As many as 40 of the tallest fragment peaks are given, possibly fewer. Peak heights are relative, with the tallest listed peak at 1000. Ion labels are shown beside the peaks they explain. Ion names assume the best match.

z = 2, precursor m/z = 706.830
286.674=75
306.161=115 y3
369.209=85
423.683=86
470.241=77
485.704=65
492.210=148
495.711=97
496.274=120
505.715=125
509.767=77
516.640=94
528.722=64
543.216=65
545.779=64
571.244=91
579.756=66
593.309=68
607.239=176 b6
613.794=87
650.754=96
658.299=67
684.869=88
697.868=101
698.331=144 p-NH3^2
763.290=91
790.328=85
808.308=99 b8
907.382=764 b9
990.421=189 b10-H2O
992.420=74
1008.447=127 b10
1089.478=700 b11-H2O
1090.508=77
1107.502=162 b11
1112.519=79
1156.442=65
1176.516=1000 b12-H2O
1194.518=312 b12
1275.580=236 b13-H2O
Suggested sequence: M(ox)SGDLSSNVTVSVT
Probability correct: 70%
Neutral mass: 1411.645 Da

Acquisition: Sample: Homo sapiens. The enzyme used for digestion was trypsin. Measured on timsTOF Pro (CID).